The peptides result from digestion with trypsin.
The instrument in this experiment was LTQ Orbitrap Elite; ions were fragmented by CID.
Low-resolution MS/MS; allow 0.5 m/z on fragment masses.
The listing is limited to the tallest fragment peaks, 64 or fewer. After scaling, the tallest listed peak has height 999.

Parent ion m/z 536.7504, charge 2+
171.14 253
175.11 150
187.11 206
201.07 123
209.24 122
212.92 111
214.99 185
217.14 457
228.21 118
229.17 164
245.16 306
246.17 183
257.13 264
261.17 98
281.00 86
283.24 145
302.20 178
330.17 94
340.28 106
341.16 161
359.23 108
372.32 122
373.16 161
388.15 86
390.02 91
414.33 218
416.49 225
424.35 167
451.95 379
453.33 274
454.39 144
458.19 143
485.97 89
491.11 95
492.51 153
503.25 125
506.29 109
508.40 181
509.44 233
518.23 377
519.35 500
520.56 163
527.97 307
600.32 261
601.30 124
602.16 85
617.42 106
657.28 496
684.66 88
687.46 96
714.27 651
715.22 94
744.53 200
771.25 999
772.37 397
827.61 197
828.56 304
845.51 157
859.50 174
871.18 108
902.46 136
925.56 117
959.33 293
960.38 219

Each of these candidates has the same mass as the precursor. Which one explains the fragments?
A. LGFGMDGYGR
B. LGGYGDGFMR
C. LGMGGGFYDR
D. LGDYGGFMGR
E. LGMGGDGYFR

The answer is C. Matched b and y fragment ions: 6 for A, 9 for B, 13 for C, 6 for D and 11 for E.

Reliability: 99%
Ions assigned:
171.14	b2
175.11	y1
302.20	b3
341.16	b4-H2O
359.23	b4
451.95	y8++
453.33	y3
527.97	precursor-H2O++
600.32	y4
601.30	y4 iso1
657.28	y5
714.27	y6
715.22	y6 iso1
771.25	y7
772.37	y7 iso1
902.46	y8
959.33	y9
960.38	y9 iso1